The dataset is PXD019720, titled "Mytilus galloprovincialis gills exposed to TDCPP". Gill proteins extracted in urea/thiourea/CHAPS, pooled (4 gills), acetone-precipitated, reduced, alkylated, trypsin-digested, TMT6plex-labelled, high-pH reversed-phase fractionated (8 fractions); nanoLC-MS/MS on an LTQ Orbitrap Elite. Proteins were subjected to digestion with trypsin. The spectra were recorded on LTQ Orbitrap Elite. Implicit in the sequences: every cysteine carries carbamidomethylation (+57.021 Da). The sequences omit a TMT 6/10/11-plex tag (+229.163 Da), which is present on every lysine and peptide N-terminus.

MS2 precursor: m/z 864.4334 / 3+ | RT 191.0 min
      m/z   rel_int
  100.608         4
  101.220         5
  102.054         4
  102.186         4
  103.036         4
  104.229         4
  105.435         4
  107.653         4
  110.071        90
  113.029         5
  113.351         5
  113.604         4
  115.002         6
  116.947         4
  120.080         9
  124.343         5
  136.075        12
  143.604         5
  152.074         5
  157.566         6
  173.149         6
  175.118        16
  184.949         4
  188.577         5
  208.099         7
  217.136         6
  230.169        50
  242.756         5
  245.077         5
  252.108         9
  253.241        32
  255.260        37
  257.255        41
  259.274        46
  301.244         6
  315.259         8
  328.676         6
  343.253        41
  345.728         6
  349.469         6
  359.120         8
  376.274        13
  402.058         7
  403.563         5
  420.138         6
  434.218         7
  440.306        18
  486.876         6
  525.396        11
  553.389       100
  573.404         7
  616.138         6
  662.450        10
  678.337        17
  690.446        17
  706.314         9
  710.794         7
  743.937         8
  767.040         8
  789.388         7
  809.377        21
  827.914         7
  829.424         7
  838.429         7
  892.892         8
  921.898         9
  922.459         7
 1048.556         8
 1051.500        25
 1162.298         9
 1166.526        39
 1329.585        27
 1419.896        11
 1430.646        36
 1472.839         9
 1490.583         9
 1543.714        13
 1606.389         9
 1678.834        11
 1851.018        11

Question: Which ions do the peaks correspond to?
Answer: y1 +R = 175.118; y3 +MQ = 434.218; y5 +LM = 678.337; y6 +M = 809.377; y7 +L = 922.459; y8 +E = 1051.500; y9 +D = 1166.526; y10 +Y = 1329.585; y11 +T = 1430.646; y12 +I = 1543.714; b1 +I = 343.253; b2 +P = 440.306; b3 +I = 553.389; b4 +H = 690.446; b4²⁺ = 345.728; b7 +NED = 1048.556; a1 = 315.259; a3 = 525.396; a4 = 662.450; internal ED = 245.077; internal HN = 252.108; internal NED = 359.120; internal PIHNED = 706.314; imm(E) = 102.054; imm(H) = 110.071; imm(Y) = 136.075; tag ion = 230.169

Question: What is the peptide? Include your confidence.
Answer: IPIHNEDITYDELMLMMQR - 0.99

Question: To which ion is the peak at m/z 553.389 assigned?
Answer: You are looking at b3 at m/z 553.389, which corresponds to the first 3 residues (IPI), charge 1+.